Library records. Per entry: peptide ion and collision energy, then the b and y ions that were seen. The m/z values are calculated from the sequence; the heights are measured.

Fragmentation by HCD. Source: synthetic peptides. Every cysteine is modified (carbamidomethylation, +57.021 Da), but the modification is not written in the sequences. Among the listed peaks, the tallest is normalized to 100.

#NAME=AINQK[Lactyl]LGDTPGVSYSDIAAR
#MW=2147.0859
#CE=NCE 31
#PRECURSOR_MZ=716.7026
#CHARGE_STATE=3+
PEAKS
175.119   23 <y1>
185.128   26 <b2>
246.156   5 <y2>
273.156   1 <y5^2>
299.171   5 <b3>
317.193   18 <y3>
427.230   9 <b4>
430.277   34 <y4>
456.743   1 <b8^2>
507.267   10 <b9^2>
545.304   20 <y5>
555.793   1 <b10^2>
568.291   35 <y11^2>
584.304   7 <b11^2>
618.815   2 <y12^2>
627.346   33 <b5>
632.336   55 <y6>
676.328   1 <y13^2>
740.430   11 <b6>
758.886   3 <b14^2>
761.381   1 <y15^2>
795.400   40 <y7>
797.452   2 <b7>
802.402   4 <b15^2>
882.432   100 <y8>
912.479   5 <b8>
925.468   1 <y17^2>
981.500   11 <y9>
982.490   2 <y18^2>
1013.526   11 <b9>
1038.521   23 <y10>
1110.579   1 <b10>
1135.574   33 <y11>
1167.600   5 <b11>
1236.622   1 <y12>
1266.669   1 <b12>
1351.649   1 <y13>
1353.701   1 <b13>
1521.754   1 <y15>

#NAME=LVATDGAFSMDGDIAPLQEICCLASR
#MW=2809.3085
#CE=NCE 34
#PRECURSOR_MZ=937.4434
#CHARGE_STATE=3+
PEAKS
175.119   40 <y1>
213.160   15 <b2>
262.151   14 <y2>
284.197   6 <b3>
333.188   17 <y3>
440.212   4 <y7^2>
446.272   8 <y4>
606.303   18 <y5>
628.330   7 <b7>
673.831   17 <y11^2>
766.333   43 <y6>
775.398   8 <b8>
862.430   11 <b9>
879.418   42 <y7>
1008.460   52 <y8>
1018.466   4 <y18^2>
1136.519   51 <y9>
1249.603   17 <y10>
1280.546   21 <b13>
1346.656   100 <y11>
1417.693   19 <y12>

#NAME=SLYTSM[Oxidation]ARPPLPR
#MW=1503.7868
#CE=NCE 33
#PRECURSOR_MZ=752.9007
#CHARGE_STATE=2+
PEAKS
175.119   44 <y1>
201.123   29 <b2>
272.172   36 <y2>
364.187   17 <b3>
403.753   8 <y7^2>
465.234   7 <b4>
571.311   7 <y10^2>
579.361   100 <y5>
652.843   7 <y11^2>
926.440   18 <b8>
1233.630   10 <b11>

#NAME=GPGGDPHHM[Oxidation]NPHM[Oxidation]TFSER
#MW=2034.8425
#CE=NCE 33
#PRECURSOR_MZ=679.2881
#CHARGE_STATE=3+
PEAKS
155.081   67 <b2>
175.119   59 <y1>
212.103   24 <b3>
384.151   92 <b5>
462.206   40 <y7^2>
508.704   32 <b10^2>
510.732   58 <y8^2>
538.262   47 <y4>
618.263   29 <b7>
639.310   67 <y5>
709.801   54 <y11^2>
786.345   56 <y6>
826.856   100 <y13^2>
941.391   41 <y16^2>
1016.400   40 <b10>
1020.457   24 <y8>

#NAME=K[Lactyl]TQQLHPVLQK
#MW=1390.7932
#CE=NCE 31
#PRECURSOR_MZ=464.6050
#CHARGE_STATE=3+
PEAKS
147.113   90 <y1>
244.166   13 <y4^2>
275.171   28 <y2>
279.648   7 <b4^2>
292.692   30 <y5^2>
302.171   26 <b2>
361.221   11 <y6^2>
388.255   19 <y3>
404.719   9 <b6^2>
417.763   5 <y7^2>
430.230   36 <b3>
453.246   16 <b7^2>
481.793   6 <y8^2>
487.324   17 <y4>
502.780   7 <b8^2>
545.822   26 <y9^2>
558.288   17 <b4>
559.322   5 <b9^2>
584.377   100 <y5>
596.346   42 <y10^2>
623.351   3 <b10^2>
671.372   10 <b5>
721.436   24 <y6>
808.431   13 <b6>
834.520   7 <y7>
962.578   16 <y8>
1117.636   1 <b9>

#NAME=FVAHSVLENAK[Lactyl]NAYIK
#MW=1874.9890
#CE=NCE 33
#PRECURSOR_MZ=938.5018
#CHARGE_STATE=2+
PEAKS
147.113   82 <y1>
247.144   41 <b2>
260.197   46 <y2>
423.260   25 <y3>
455.240   48 <b4>
499.259   27 <b9^2>
542.272   52 <b5>
608.340   22 <y5>
641.341   30 <b6>
727.375   65 <b13^2>
754.425   18 <b7>
779.915   28 <y13^2>
865.449   16 <b15^2>
883.467   22 <b8>
1068.547   46 <b10>
1122.579   49 <y9>
1235.663   87 <y10>
1334.731   38 <y11>
1421.763   100 <y12>
1616.807   22 <b14>

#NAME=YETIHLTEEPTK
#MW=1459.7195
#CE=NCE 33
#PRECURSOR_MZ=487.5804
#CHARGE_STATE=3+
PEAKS
147.113   88 <y1>
248.160   18 <y2>
293.113   24 <b2>
322.656   4 <b5^2>
345.213   91 <y3>
394.161   6 <b3>
474.256   17 <y4>
477.748   100 <y8^2>
534.290   6 <y9^2>
584.814   15 <y10^2>
603.298   15 <y5>
644.304   5 <b5>
649.335   22 <y11^2>
704.346   79 <y6>
757.388   2 <b6>
817.430   69 <y7>
858.436   2 <b7>
954.489   38 <y8>
987.478   3 <b8>
1067.573   3 <y9>
1116.521   3 <b9>

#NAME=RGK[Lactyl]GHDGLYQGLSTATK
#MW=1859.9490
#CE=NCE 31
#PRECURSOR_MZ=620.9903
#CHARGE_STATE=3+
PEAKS
147.113   9 <y1>
248.160   1 <y2>
304.667   1 <b5^2>
319.198   1 <y3>
362.180   1 <b6^2>
390.691   3 <b7^2>
420.245   2 <y4>
447.233   2 <b8^2>
471.267   5 <b4>
484.756   1 <y9^2>
507.277   2 <y5>
528.765   1 <b9^2>
592.794   1 <b10^2>
608.326   1 <b5>
621.305   100 <b11^2>
677.383   2 <y7>
677.847   1 <b12^2>
723.353   1 <b6>
724.362   1 <y14^2>
780.375   1 <b7>
805.441   1 <y8>
893.459   1 <b8>
968.505   1 <y9>
1056.522   1 <b9>
1138.610   1 <y11>

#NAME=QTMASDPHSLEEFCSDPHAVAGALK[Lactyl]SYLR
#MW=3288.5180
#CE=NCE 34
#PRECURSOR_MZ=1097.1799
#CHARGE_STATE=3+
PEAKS
175.119   28 <y1>
230.114   18 <b2>
288.203   8 <y2>
361.154   9 <b3>
432.191   5 <b4>
451.266   6 <y3>
538.298   14 <y4>
634.250   5 <b6>
679.383   17 <y12^2>
727.909   67 <y13^2>
738.414   10 <y5>
851.499   12 <y6>
922.536   11 <y7>
979.557   58 <y8>
1050.594   87 <y9>
1149.663   68 <y10>
1220.700   100 <y11>
1357.759   11 <y12>
1454.811   59 <y13>